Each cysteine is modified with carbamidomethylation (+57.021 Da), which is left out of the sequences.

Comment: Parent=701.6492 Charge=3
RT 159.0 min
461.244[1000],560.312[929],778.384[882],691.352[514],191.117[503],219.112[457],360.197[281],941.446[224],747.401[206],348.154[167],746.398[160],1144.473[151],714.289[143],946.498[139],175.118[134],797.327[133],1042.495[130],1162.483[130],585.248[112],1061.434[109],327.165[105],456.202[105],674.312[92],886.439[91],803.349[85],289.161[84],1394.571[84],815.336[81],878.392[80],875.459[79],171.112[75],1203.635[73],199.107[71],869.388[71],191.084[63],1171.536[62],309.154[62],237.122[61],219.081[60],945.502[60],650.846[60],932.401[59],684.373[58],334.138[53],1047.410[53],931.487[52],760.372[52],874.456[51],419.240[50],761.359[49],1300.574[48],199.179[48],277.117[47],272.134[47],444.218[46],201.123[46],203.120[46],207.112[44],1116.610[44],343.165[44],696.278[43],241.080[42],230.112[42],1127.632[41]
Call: AFEPTQEEETYSMVTANR, probability 99%
Formula: C89H135N23O34S
Monoisotopic mass: 2101.9262 Da
Cleavages seen: 14 of 17
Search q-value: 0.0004
Order not shown by the fragments: A1-F2, P4-Q6
Labelled peaks:
461.244[1000] [y4],560.312[929] [y5],778.384[882] [y7],691.352[514] [y6],191.117[503] [a2],219.112[457] [b2],360.197[281] [y3],941.446[224] [y8],747.401[206] [?],348.154[167] [b3],746.398[160] [?],1144.473[151] [b10-H2O],714.289[143] [internal-PTQEEE],946.498[139] [?],175.118[134] [y1],797.327[133] [?],1042.495[130] [y9],1162.483[130] [b10],585.248[112] [internal-PTQEE],1061.434[109] [b9],327.165[105] [internal-PTQ],456.202[105] [?],674.312[92] [b6],886.439[91] [?],803.349[85] [b7],289.161[84] [y2],1394.571[84] [b12-H2O],815.336[81] [?],878.392[80] [y15++],875.459[79] [?],171.112[75] [internal-PT-CO],1203.635[73] [?],199.107[71] [internal-PT],869.388[71] [y15-H2O++],191.084[63] [internal-SM-CO],1171.536[62] [y10],309.154[62] [internal-PTQ-H2O],237.122[61] [?],219.081[60] [internal-SM],945.502[60] [?],650.846[60] [?],932.401[59] [b8],684.373[58] [?],334.138[53] [?],1047.410[53] [?],931.487[52] [?],760.372[52] [y7-H2O],874.456[51] [?],419.240[50] [?],761.359[49] [y7-NH3],1300.574[48] [y11],199.179[48] [?],277.117[47] [internal-FE],272.134[47] [y2-NH3],444.218[46] [y4-NH3],201.123[46] [internal-VT],203.120[46] [?],207.112[44] [?],1116.610[44] [?],343.165[44] [?],696.278[43] [?],241.080[42] [?],230.112[42] [internal-TQ],1127.632[41] [?]

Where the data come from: Sample details: organism: Synechococcus; treatment: cyanophage infection. The digest was prepared with trypsin. Precursors were fragmented using HCD; instrument: Q Exactive.